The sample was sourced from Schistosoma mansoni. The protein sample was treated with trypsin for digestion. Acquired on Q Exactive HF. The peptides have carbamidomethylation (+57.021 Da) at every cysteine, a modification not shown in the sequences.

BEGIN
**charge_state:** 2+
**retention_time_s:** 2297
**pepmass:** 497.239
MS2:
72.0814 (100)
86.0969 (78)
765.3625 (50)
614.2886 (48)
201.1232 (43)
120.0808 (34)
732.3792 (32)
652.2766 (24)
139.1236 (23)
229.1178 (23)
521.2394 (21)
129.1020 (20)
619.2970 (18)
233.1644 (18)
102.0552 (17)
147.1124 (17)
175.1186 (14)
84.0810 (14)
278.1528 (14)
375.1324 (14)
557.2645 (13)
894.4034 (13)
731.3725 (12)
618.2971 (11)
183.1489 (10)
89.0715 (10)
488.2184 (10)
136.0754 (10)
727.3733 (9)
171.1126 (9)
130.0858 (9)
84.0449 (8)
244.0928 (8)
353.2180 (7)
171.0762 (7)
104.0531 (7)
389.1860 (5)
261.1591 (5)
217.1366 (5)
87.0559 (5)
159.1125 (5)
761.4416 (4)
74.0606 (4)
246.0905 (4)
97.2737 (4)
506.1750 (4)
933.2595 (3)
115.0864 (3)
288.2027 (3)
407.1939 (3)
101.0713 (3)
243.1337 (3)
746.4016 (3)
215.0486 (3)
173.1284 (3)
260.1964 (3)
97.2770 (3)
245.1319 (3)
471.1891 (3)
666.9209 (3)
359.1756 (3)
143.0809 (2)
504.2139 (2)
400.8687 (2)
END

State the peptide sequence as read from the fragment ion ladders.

With a charge of 2+, the precursor at m/z 497.239 amounts to 992.463 Da as a neutral molecule.

Beginning at water plus a proton (19.018), read the y ions from the C-terminus:
y1 147.1124: +128.0946 = K
y2 278.1528: +131.0404 = M
y3 407.1939: +129.0411 = E
y4 521.2394: +114.0455 = N
y5 652.2766: +131.0372 = M
y6 765.3625: +113.0859 = L/I
y7 894.4034: +129.0409 = E
Intact peptide (MH+) less the final y ion: 99.07 = V

Answer: the peptide is VEIMNEMK, with calculated mass 992.467 Da. Caveat: nothing in these steps tells L from I.

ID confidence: 99%
Ions assigned:
  72.0814 imm V
  84.0449 imm E-18
  84.0810 imm K-17
  86.0969 imm L/I
  87.0559 imm N
  102.0552 imm E
  104.0531 imm M
  129.1020 y1-18
  130.0858 y1-17
  147.1124 y1
  201.1232 a2
  217.1366 IM-28 internal
  229.1178 b2
  243.1337 EI internal
  244.0928 NE internal
  245.1319 IM internal
  246.0905 MN internal
  278.1528 y2
  359.1756 IMN internal
  375.1324 MNE internal
  389.1860 y3-18
  407.1939 y3
  488.2184 EIMN internal
  504.2139 y4-17
  506.1750 MNEM internal
  521.2394 y4
  652.2766 y5
  765.3625 y6
  894.4034 y7